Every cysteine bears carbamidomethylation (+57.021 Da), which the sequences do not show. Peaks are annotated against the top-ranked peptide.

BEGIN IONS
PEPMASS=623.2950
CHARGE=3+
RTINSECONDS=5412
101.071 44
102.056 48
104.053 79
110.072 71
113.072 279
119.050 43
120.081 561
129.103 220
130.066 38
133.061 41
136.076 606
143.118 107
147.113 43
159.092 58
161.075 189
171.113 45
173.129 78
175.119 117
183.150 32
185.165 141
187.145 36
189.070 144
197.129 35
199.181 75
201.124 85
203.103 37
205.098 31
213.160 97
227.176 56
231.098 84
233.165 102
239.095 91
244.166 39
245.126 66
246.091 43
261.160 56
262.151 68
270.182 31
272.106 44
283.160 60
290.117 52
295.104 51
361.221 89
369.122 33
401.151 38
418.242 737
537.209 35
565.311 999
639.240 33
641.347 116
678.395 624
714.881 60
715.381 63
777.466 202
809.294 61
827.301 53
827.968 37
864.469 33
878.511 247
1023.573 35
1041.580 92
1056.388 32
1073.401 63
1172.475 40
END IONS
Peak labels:
  175.119 y1
  262.151 y2
  361.221 y3
  418.242 y4
  565.311 y5
  283.160 y5(2+)
  678.395 y6
  777.466 y7
  878.511 y8
  1041.580 y9
  189.070 b2
  290.117 b3
  827.301 b7
  245.126 y2-NH3
  1023.573 y9-H2O
  272.106 b3-H2O
  401.151 b4-H2O
  809.294 b7-H2O
  1073.401 b9-H2O
  1172.475 b10-H2O
  161.075 a2
  173.129 internal-TV-CO
  185.165 internal-VL-CO
  201.124 internal-TV
  203.103 internal-TE-CO
  205.098 internal-FG
  213.160 internal-VL
  231.098 internal-TE
  233.165 internal-LF-CO
  246.091 internal-MN
  261.160 internal-LF
  102.056 imm E
  104.053 imm M
  120.081 imm F
  136.076 imm Y
Suggested sequence: GMTEMNYYTVLFGVSR - 99%
Elemental formula: C83H126N20O25S2
Calculated monoisotopic mass: 1866.8644 Da
Taxon: Homo sapiens

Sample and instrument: Sampled organism(s): Homo sapiens. Experimental condition: extract: K-GG peptide immunoprecipitation. Fragmentation: HCD.